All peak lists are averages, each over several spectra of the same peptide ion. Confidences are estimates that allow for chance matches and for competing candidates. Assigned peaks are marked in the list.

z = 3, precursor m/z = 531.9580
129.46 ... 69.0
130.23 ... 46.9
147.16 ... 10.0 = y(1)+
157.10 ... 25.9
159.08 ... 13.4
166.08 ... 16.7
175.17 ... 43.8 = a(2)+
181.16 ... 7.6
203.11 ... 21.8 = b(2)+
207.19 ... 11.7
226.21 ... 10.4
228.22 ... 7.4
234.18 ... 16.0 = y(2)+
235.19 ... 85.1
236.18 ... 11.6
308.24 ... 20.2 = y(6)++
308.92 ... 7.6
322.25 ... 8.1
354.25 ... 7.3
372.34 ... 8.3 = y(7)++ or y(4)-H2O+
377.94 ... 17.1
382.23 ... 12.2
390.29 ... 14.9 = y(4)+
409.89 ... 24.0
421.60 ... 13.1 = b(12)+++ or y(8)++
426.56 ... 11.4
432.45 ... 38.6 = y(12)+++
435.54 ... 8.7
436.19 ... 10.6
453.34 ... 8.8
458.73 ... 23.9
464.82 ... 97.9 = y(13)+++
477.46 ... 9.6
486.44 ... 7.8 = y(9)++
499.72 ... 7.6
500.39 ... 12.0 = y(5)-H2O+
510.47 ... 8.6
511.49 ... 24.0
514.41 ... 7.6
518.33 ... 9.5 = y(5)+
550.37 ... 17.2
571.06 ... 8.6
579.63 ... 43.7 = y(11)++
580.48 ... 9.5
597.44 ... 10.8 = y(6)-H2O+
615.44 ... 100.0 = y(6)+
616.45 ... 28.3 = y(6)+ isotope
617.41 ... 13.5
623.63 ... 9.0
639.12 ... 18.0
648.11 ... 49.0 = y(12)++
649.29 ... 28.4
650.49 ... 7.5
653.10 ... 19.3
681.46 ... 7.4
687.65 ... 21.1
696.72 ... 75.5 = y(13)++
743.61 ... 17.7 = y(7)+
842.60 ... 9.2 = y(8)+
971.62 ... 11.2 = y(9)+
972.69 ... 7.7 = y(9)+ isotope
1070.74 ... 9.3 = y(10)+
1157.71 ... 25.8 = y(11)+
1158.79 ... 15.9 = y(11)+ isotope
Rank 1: TTPHSVEVKPQGVSK
P(correct): 0.99
Lower-ranked matches: none found
Modified residues: none | Monoisotopic mass: 1592.8522 Da | Explained intensity: 52% | Cleavages seen: 12 of 14 | Residues the ladder does not order: G12-V13

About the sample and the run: Species: Zea mays. Dissociation method: HCD. Low-resolution MS/MS; allow 0.5 m/z on fragment masses.